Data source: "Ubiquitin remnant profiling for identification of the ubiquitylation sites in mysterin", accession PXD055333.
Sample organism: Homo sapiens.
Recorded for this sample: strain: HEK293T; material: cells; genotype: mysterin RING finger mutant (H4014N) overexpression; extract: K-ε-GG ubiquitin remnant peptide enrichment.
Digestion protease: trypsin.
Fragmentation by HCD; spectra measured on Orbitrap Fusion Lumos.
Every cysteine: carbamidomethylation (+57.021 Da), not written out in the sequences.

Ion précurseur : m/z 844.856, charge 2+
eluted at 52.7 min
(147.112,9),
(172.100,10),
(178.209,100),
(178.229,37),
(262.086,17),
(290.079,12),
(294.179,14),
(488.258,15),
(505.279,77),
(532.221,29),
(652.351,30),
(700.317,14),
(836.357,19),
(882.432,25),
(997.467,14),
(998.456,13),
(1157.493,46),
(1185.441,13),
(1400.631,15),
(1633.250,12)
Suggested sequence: CEK[+114.0429]CDTEFPNFK (prob. 99%)
Modifications: a diglycine remnant of ubiquitin on K3; Chemical formula: C71H105N19O25S2; Intensity explained: 62%; Bond coverage: 8 of 11; From protein: Replication protein A 70 kDa DNA-binding subunit (RPA1, P27694); Taxon: Homo sapiens; Precursor neutral mass: 1687.697 Da; Order taken from the database: C1-E2, T6-E7, P9-N10
Fragment annotation: y4 = 505.279, y9 = 1157.493, y5 = 652.351, b3 = 532.221, y7 = 882.432, p-NH3++ = 836.357, a2 = 262.086, y4-NH3 = 488.258, y8 = 997.467, y10++ = 700.317, y2 = 294.179, b2 = 290.079, y1 = 147.112